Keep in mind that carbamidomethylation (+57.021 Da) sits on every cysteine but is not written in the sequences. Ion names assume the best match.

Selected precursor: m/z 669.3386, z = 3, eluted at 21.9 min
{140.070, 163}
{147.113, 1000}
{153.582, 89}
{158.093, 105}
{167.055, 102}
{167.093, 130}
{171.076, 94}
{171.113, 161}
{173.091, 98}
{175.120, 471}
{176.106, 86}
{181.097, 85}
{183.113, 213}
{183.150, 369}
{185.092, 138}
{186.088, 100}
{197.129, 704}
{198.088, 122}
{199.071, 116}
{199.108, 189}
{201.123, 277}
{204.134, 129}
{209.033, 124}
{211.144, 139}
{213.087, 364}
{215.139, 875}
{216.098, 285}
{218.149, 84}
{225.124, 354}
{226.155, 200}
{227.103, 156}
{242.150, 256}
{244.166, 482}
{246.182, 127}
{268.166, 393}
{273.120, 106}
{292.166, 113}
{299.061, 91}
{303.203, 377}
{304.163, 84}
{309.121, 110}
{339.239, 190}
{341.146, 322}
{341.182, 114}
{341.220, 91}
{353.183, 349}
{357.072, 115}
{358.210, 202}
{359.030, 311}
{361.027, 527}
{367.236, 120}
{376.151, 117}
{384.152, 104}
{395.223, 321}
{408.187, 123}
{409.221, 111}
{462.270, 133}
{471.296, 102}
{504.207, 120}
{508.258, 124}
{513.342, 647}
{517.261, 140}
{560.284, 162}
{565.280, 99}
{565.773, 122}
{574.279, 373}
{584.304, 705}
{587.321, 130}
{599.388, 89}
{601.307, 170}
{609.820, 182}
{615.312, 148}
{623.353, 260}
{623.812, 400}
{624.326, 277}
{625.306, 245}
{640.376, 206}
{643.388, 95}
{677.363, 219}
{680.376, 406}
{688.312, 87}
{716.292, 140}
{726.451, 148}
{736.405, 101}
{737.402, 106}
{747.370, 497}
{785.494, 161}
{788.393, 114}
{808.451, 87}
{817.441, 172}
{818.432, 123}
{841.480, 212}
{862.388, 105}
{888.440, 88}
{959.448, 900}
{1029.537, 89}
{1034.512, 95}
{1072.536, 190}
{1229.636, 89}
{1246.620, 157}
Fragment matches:
y1 +K	147.113
y2 +P	244.166
y3 +N	358.210
y5 +PE	584.304
y6 +Y	747.370
y7 +D	862.388
y8 +P	959.448
y9 +L	1072.536
y2-H2O	226.155
y3-NH3	341.182
b2-H2O	225.124
b3-H2O	353.183
b9-H2O	1029.537
a2	215.139
SQG internal	273.120
KLP internal	339.239
PEN internal	341.146
PDY internal	376.151
GYKL internal	462.270
YPEN internal	504.207
PDYPEN internal	716.292
Possible identities:
1. ELQSQGYKLPDYPENPK | 99%
Modifications: none
Theoretical neutral mass: 2004.9793 Da
Precursor mass error: +7.3 ppm
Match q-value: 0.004
Protein's organism: Nitrospira moscoviensis
Stretches of unproven order: E1-K8, P13-E14

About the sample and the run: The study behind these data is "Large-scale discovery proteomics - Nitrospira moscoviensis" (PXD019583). In terms of species, the sample is from Nitrospira moscoviensis. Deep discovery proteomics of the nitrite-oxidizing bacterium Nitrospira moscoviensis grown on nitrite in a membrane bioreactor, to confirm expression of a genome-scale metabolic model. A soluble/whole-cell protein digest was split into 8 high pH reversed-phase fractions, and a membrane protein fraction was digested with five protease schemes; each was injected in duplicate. Sample conditions: strain: M-1; genome: NZ_CP011801.1; material: cells; medium: NOB mineral salts medium with nitrite; setting: membrane bioreactor, steady state; extract: membrane protein fraction (DDM solubilised). Proteolysis was carried out with trypsin. Instrument: Q Exactive.